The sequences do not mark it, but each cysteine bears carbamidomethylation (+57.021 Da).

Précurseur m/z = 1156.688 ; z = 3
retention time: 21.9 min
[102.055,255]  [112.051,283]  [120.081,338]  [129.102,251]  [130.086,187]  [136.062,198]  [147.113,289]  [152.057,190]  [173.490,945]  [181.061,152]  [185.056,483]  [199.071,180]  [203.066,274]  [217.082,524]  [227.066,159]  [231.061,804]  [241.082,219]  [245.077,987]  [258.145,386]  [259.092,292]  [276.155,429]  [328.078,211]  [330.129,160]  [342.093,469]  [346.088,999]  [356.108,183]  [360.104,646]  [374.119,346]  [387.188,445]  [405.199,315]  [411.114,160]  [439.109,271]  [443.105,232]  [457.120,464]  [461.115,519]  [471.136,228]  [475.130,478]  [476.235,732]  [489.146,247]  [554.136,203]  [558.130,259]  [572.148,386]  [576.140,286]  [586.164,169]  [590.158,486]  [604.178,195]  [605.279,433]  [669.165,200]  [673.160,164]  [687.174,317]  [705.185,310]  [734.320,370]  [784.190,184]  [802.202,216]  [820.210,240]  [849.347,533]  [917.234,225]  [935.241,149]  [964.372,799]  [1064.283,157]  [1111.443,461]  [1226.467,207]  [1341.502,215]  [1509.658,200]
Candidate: DEDDDDDDEEDDDEDDDDDDFDDEEAEEK (very strong, 99%)
PTMs: none
Monoisotopic mass: 3467.0368 Da
Intensity explained: 76%
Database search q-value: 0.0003
Species: Homo sapiens
Neutral mass: 3467.042 Da
Order not shown by the fragments: D1-E2, E10-D18
Annotation: {"y1 +K": 147.113, "y2 +E": 276.155, "y3 +E": 405.199, "y4 +A": 476.235, "y5 +E": 605.279, "y6 +E": 734.320, "y7 +D": 849.347, "y8 +D": 964.372, "y9 +F": 1111.443, "y10 +D": 1226.467, "y11 +D": 1341.502, "b2 +DE": 245.077, "b3 +D": 360.104, "b4 +D": 475.130, "b5 +D": 590.158, "b6 +D": 705.185, "b7 +D": 820.210, "b8 +D": 935.241, "b9 +E": 1064.283, "y1-H2O": 129.102, "y1-NH3": 130.086, "y2-H2O": 258.145, "y3-H2O": 387.188, "b2-H2O": 227.066, "b3-H2O": 342.093, "b4-H2O": 457.120, "b5-H2O": 572.148, "b6-H2O": 687.174, "b7-H2O": 802.202, "b8-H2O": 917.234, "a2": 217.082, "internal-DD-CO": 203.066, "internal-DD": 231.061, "internal-EE-H2O": 241.082, "internal-EE": 259.092, "internal-EEA": 330.129, "internal-DDD": 346.088, "internal-DEE-H2O": 356.108, "internal-DEE": 374.119, "internal-DDDD": 461.115, "internal-DDEE": 489.146, "E immonium": 102.055, "F immonium": 120.081}

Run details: Species sampled: Homo sapiens. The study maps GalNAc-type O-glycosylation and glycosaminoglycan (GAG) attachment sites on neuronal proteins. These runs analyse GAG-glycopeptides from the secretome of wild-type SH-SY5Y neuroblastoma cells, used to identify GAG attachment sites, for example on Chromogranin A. Serum-free conditioned medium was reduced, alkylated and trypsin-digested. GAG-glycopeptides were enriched by SAX, desalted, and depolymerised with chondroitinase ABC and/or heparinase II/III. Samples were run by nanoLC C18 on an Orbitrap Fusion in positive mode with stepped-energy HCD (20–40%). Experimental condition: strain: SH-SY5Y; material: conditioned culture medium (secretome); genotype: wild type; medium: serum-free RPMI. Protease for the digest: trypsin. Fragment spectra were generated by HCD and measured on Orbitrap Fusion.